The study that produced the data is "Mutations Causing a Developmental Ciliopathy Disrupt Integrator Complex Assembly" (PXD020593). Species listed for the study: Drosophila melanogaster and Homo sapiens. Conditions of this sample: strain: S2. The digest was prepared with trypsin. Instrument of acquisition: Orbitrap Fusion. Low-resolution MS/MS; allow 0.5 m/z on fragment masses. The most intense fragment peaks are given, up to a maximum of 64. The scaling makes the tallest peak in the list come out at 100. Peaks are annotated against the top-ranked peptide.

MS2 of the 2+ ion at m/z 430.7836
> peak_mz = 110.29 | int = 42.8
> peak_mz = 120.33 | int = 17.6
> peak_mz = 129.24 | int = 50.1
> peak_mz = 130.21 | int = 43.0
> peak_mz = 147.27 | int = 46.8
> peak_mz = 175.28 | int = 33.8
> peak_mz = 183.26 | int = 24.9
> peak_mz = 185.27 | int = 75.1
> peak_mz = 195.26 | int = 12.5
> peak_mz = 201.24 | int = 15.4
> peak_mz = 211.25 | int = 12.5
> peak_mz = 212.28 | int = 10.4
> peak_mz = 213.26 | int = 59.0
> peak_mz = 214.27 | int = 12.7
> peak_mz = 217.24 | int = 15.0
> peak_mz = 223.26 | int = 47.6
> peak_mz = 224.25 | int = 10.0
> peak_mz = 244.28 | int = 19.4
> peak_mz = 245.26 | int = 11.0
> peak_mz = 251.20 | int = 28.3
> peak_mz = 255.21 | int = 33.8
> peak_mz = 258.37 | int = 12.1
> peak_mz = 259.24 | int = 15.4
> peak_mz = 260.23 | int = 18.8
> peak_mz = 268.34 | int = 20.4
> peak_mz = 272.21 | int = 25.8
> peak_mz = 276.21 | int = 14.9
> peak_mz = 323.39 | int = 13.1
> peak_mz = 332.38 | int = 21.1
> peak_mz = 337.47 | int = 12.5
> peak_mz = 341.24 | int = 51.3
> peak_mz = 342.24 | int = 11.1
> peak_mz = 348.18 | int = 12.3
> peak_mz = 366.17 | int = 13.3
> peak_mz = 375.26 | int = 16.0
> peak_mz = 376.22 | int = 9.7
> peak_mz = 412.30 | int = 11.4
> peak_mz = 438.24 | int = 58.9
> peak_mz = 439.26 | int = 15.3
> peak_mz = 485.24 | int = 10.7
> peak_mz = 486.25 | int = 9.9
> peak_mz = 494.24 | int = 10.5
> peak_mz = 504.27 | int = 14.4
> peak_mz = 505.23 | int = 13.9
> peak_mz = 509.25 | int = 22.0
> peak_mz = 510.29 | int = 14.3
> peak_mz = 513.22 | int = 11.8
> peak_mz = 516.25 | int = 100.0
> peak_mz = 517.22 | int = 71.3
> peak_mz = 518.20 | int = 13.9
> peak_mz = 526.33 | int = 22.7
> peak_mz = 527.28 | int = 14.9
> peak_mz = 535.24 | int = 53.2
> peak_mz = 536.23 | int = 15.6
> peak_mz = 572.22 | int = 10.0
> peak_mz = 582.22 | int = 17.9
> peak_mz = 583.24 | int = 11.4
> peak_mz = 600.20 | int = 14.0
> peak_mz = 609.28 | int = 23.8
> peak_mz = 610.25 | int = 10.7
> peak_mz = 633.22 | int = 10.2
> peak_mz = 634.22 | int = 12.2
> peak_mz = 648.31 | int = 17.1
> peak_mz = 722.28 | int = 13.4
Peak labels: y1+ +K at 147.27, y2+ +P at 244.28, y3+ +P at 341.24, y4+ +P at 438.24, y5+ +P at 535.24, y5++ at 268.34, y6+ +L at 648.31, b2+ +LV at 213.26, y1-H2O+ at 129.24, b2-H2O+ at 195.26, a2+ at 185.27, y4+ iso1 at 439.26, y5+ iso1 at 536.23
Peptide call: LVLPPPPK
Estimated confidence: almost certain, 99%
Modifications: none
Calculated monoisotopic mass: 859.5531 Da
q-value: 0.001
From protein: General transcription factor IIH subunit 3 (Tfb4, Q8SZ89)
Residues: 231-238
Taxon: Drosophila melanogaster
Order not shown by the fragments: L1-V2